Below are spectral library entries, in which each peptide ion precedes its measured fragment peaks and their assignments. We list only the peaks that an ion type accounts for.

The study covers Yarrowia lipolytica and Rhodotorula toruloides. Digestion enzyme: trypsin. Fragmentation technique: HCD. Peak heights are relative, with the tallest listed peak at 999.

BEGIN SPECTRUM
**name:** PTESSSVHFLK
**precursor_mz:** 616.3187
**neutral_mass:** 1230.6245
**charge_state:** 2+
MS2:
  120.080|158 <Imm-F>
  129.101|226 <y(1)-H2O>
  147.112|318 <y(1)>
  171.112|419 <a(2)>
  181.097|146 <b(2)-H2O>
  199.106|513 <b(2)>
  260.195|210 <y(2)>
  310.139|197 <b(3)-H2O>
  328.150|204 <b(3)>
  413.191|208 <b(8)++>
  486.724|317 <b(9)++>
  543.263|213 <b(10)++>
  544.320|256 <y(4)>
  567.794|298 <y(10)++>
  607.312|323 <precursor-H2O++>
  730.420|174 <y(6)>
  817.451|271 <y(7)>
  825.372|155 <b(8)>
  904.488|755 <y(8)>
  1015.518|175 <y(9)-H2O>
  1033.527|999 <y(9)>
  1085.520|143 <b(10)>
  1134.579|918 <y(10)>
END SPECTRUM
Match confidence: 99%

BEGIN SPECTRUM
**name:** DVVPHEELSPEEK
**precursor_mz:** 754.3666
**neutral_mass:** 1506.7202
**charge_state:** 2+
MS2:
  129.101|26 <y(1)-H2O>
  130.086|18 <y(1)-NH3>
  147.112|40 <y(1)>
  187.107|106 <a(2)>
  207.124|21 <internal PH-CO>
  215.102|193 <b(2)>
  235.117|92 <internal PH>
  258.144|37 <y(2)-H2O>
  276.154|56 <y(2)>
  314.170|45 <b(3)>
  356.143|17 <internal PEE>
  364.162|23 <internal PHE>
  502.251|96 <y(4)>
  548.287|13 <b(5)>
  549.259|187 <y(9)++>
  588.780|60 <y(10)-H2O++>
  597.785|999 <y(10)++>
  647.320|119 <y(11)++>
  677.325|10 <b(6)>
  693.320|55 <internal PHEELS>
  696.851|16 <y(12)++>
  702.366|32 <y(6)>
  745.354|16 <precursor-H2O++>
  806.370|11 <b(7)>
  831.411|51 <y(7)>
  942.445|14 <y(8)-H2O>
  960.450|149 <y(8)>
  988.467|17 <b(9)-H2O>
  1006.485|50 <b(9)>
  1097.506|56 <y(9)>
  1176.549|19 <y(10)-H2O>
  1194.562|434 <y(10)>
  1232.576|39 <b(11)>
  1293.634|19 <y(11)>
  1361.625|26 <b(12)>
END SPECTRUM
Match confidence: 99%